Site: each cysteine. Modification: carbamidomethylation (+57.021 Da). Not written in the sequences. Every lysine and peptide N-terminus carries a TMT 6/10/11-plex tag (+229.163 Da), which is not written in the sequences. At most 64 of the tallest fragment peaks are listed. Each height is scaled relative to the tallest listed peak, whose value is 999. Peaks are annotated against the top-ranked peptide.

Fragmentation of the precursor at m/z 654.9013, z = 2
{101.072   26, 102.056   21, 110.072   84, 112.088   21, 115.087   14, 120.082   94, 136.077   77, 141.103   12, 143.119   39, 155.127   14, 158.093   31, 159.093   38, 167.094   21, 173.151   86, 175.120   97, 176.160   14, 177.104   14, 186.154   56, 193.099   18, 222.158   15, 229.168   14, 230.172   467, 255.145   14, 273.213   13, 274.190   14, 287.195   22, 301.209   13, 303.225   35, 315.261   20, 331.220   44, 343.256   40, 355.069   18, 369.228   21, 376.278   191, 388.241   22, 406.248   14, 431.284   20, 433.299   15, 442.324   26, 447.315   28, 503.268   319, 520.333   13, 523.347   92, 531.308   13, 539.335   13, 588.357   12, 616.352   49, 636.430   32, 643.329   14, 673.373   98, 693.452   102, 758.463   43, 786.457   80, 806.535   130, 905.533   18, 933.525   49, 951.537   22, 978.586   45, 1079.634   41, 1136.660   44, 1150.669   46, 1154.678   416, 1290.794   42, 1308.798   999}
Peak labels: 376.278 [y1], 523.347 [y2], 636.430 [y3], 693.452 [y4], 806.535 [y5], 978.586 [y7], 331.220 [b1], 388.241 [b2], 503.268 [b3], 616.352 [b4], 673.373 [b5], 786.457 [b6], 933.525 [b7], 303.225 [a1], 588.357 [a4], 758.463 [a6], 905.533 [a7], 1308.798 [precursor], 120.082 [imm(F)], 230.172 [tag ion]
Possible sequences:
- TGDIGLFK (very strong, 99%)
PTMs: only the fixed ones
Explained intensity: 64%
Backbone bonds with an ion: 7 of 7
Source protein: Alanine--tRNA ligase (alaS, Q0K823)
Measured neutral mass: 1307.788 Da

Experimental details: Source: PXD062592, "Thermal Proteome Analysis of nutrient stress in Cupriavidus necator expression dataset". The biological material was derived from Cupriavidus necator H16. Sample details: strain: H16; material: cells. The protease here was trypsin. Recorded on Q Exactive. The peak lists were processed by MaxQuant, which moves fragments of known charge to their 1+ m/z.